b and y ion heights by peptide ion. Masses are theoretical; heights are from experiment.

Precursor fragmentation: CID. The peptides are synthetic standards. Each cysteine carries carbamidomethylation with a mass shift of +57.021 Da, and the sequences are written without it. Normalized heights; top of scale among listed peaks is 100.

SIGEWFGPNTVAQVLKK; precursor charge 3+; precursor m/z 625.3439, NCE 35
peak 201.123 3 b2+
peak 244.184 1 y4++
peak 258.145 1 b3+
peak 275.208 1 y2+
peak 308.213 1 y5++
peak 387.187 2 b4+
peak 388.292 1 y3+
peak 393.266 1 y7++
peak 487.360 1 y4+
peak 500.811 1 y9++
peak 549.338 2 y10++
peak 573.267 3 b5+
peak 577.848 15 y11++
peak 615.419 1 y5+
peak 651.382 21 y12++
peak 686.456 1 y6+
peak 720.335 2 b6+
peak 744.422 25 y13++
peak 777.357 1 b7+
peak 785.524 1 y7+
peak 808.943 5 y14++
peak 837.454 100 y15++
peak 864.459 1 b16++
peak 874.409 1 b8+
peak 886.572 1 y8+
peak 988.452 1 b9+
peak 1000.615 1 y9+
peak 1089.500 1 b10+
peak 1097.668 1 y10+
peak 1154.689 1 y11+
peak 1301.758 1 y12+
peak 1487.837 1 y13+

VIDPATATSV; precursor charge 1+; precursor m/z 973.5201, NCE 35
peak 306.166 1 y3+
peak 328.187 1 b3+
peak 377.203 1 y4+
peak 425.239 1 b4+
peak 478.251 8 y5+
peak 496.277 8 b5+
peak 549.288 1 y6+
peak 597.324 21 b6+
peak 646.341 77 y7+
peak 668.361 96 b7+
peak 761.368 45 y8+
peak 769.409 100 b8+
peak 856.441 72 b9+
peak 874.452 6 y9+

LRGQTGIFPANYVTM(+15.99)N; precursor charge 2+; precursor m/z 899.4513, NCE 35
peak 270.192 1 b2+
peak 280.096 2 y2+
peak 327.214 1 b3+
peak 381.144 11 y3+
peak 455.272 3 b4+
peak 480.212 4 y4+
peak 521.296 1 b10++
peak 556.320 3 b5+
peak 578.317 1 b11++
peak 613.342 2 b6+
peak 643.276 4 y5+
peak 659.849 1 b12++
peak 709.383 2 b13++
peak 726.426 43 b7+
peak 757.319 5 y6+
peak 759.907 5 b14++
peak 828.356 1 y7+
peak 833.424 24 b15++
peak 873.494 100 b8+
peak 925.408 69 y8+
peak 970.547 1 b9+
peak 1041.584 11 b10+
peak 1072.477 38 y9+
peak 1155.627 10 b11+
peak 1185.561 1 y10+
peak 1242.582 4 y11+
peak 1318.690 11 b12+
peak 1343.630 3 y12+
peak 1417.759 31 b13+
peak 1471.689 1 y13+
peak 1518.806 7 b14+
peak 1528.710 4 y14+
peak 1665.842 1 b15+

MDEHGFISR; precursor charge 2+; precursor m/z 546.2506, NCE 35
peak 175.119 3 y1+
peak 247.075 6 b2+
peak 257.092 1 b4++
peak 262.151 11 y2+
peak 358.696 45 y6++
peak 359.137 45 b6++
peak 375.235 14 y3+
peak 376.117 8 b3+
peak 415.679 1 b7++
peak 423.217 55 y7++
peak 480.730 27 y8++
peak 513.176 22 b4+
peak 522.303 21 y4+
peak 570.198 7 b5+
peak 579.325 100 y5+
peak 716.384 27 y6+
peak 717.266 17 b6+
peak 830.350 8 b7+
peak 845.426 11 y7+
peak 917.382 3 b8+
peak 960.453 8 y8+

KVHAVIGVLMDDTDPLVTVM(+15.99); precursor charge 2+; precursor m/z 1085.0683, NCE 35
peak 365.230 2 b3+
peak 366.169 7 y3+
peak 436.267 2 b4+
peak 465.238 4 y4+
peak 535.335 5 b5+
peak 578.322 3 y5+
peak 582.334 1 b11++
peak 639.847 1 b12++
peak 648.419 11 b6+
peak 675.375 28 y6+
peak 690.371 2 b13++
peak 705.441 3 b7+
peak 747.885 2 b14++
peak 790.401 3 y7+
peak 796.411 1 b15++
peak 804.509 30 b8+
peak 852.953 13 b16++
peak 891.449 5 y8+
peak 902.487 70 b17++
peak 917.593 19 b9+
peak 953.011 35 b18++
peak 971.487 3 y18++
peak 1002.545 100 b19++
peak 1006.476 5 y9+
peak 1048.634 13 b10+
peak 1121.503 1 y10+
peak 1163.661 12 b11+
peak 1252.544 5 y11+
peak 1278.688 12 b12+
peak 1365.628 11 y12+
peak 1379.735 4 b13+
peak 1464.696 1 y13+
peak 1494.762 64 b14+
peak 1521.718 8 y14+
peak 1591.815 1 b15+
peak 1634.802 5 y15+
peak 1704.899 11 b16+
peak 1733.870 1 y16+
peak 1803.967 30 b17+
peak 1804.907 16 y17+
peak 1905.015 2 b18+
peak 1941.966 1 y18+

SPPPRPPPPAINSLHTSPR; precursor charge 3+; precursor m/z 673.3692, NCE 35
peak 230.629 2 y4++
peak 268.153 1 b5++
peak 272.172 5 y2+
peak 282.145 3 b3+
peak 299.159 6 y5++
peak 316.679 3 b6++
peak 359.204 8 y3+
peak 365.206 5 b7++
peak 379.198 1 b4+
peak 399.217 6 y7++
peak 413.732 7 b8++
peak 456.238 11 y8++
peak 460.251 26 y4+
peak 462.259 7 b9++
peak 497.777 8 b10++
peak 512.780 5 y9++
peak 535.299 8 b5+
peak 548.299 2 y10++
peak 554.319 14 b11++
peak 596.825 3 y11++
peak 597.310 40 y5+
peak 611.341 11 b12++
peak 632.352 6 b6+
peak 645.352 19 y12++
peak 693.878 3 y13++
peak 710.394 10 y6+
peak 711.399 15 b14++
peak 729.404 1 b7+
peak 742.404 5 y14++
peak 779.928 11 b15++
peak 797.426 14 y7+
peak 820.455 4 y15++
peak 826.457 3 b8+
peak 830.452 13 b16++
peak 868.981 24 y16++
peak 911.469 18 y8+
peak 917.508 100 y17++
peak 922.494 5 b18++
peak 923.510 5 b9+
peak 994.547 13 b10+
peak 1024.553 4 y9+
peak 1095.591 2 y10+
peak 1107.631 7 b11+
peak 1192.643 3 y11+
peak 1221.674 2 b12+
peak 1289.696 1 y12+
peak 1308.706 1 b13+
peak 1421.790 2 b14+
peak 1483.802 1 y14+

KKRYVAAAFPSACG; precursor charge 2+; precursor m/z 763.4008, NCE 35
peak 236.070 5 y2+
peak 257.197 1 b2+
peak 307.107 4 y3+
peak 394.139 2 y4+
peak 409.256 1 b7++
peak 413.298 2 b3+
peak 491.192 64 y5+
peak 518.309 5 b9++
peak 566.835 8 b10++
peak 576.362 1 b4+
peak 610.351 7 b11++
peak 635.306 2 y12++
peak 638.260 30 y6+
peak 645.870 34 b12++
peak 675.430 9 b5+
peak 699.353 19 y13++
peak 709.297 5 y7+
peak 725.885 35 b13++
peak 746.467 18 b6+
peak 780.334 2 y8+
peak 817.504 12 b7+
peak 851.372 3 y9+
peak 888.541 34 b8+
peak 950.440 1 y10+
peak 1035.610 100 b9+
peak 1113.503 1 y11+
peak 1132.663 2 b10+
peak 1219.695 1 b11+
peak 1269.604 4 y12+
peak 1290.732 7 b12+
peak 1397.699 4 y13+
peak 1450.762 1 b13+